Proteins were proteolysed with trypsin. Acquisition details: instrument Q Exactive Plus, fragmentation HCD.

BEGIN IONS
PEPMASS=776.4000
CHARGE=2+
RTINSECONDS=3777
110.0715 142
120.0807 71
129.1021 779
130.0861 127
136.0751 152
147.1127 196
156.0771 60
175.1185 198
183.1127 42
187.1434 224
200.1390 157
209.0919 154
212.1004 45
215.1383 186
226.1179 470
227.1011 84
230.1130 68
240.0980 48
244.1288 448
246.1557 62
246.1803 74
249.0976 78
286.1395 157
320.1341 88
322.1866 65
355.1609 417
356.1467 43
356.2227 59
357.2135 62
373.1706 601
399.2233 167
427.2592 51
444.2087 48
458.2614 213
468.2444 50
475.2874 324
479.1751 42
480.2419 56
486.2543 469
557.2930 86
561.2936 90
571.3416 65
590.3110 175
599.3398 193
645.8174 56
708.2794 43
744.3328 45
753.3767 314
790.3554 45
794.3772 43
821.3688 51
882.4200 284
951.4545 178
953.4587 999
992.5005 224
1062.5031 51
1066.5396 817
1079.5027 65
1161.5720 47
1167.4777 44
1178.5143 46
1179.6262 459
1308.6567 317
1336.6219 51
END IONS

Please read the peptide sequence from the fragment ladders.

From precursor m/z 776.4000 and charge 2+, the neutral mass comes to 1550.785 Da.

y ions, from the C-terminus, starting at water plus a proton (19.018):
y1 147.1127: +128.0949 = K
y2 246.1803: +99.0676 = V
y4 475.2874: +229.1071 = possibly Q + T
y5 590.3110: +115.0236 = D
y6 753.3767: +163.0657 = Y
y7 882.4200: +129.0433 = E
y8 953.4587: +71.0387 = A
y9 1066.5396: +113.0809 = L/I
y10 1179.6262: +113.0866 = L/I
y11 1308.6567: +129.0305 = E
Going from the last y ion to the whole peptide (MH+): 243.14 = possibly D + K, or R + S

b ladder as read from the N-terminus, with a proton (1.007) as the base:
b2 244.1288: +243.1215 = possibly D + K, or R + S
b3 373.1706: +129.0418 = E
b4 486.2543: +113.0837 = L/I
b5 599.3398: +113.0855 = L/I

So far the sequence reads [gap 243.1215]ELLAEYD[gap 229.1071]VK, with masses in place of the unread parts. Mass does not tell L from I, so L stands for either.

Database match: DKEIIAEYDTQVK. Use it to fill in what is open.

DK accounts for the 243.1215 gap (calc. 243.122).
TQ accounts for the 229.1071 gap (calc. 229.106).
Peptide mass: 1550.783 Da (calculated).

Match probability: 0.99
Matched peaks: 953.4587 y8; 1066.5396 y9; 129.1021 y1-H2O; 373.1706 b3; 226.1179 b2-H2O; 486.2543 b4; 1179.6262 y10; 244.1288 b2; 355.1609 b3-H2O; 475.2874 y4; 1308.6567 y11; 753.3767 y6; 882.4200 y7; 458.2614 y4-NH3; 147.1127 y1; 599.3398 b5; 590.3110 y5; 136.0751 Imm-Y; 130.0861 y1-NH3; 227.1011 b2-NH3; 246.1803 y2; 230.1130 internal TQ; 571.3416 a5; 357.2135 y3-NH3; 468.2444 b4-H2O; 444.2087 internal DTQV; 212.1004 internal TQ-H2O; 356.1467 b3-NH3; 479.1751 internal AEYD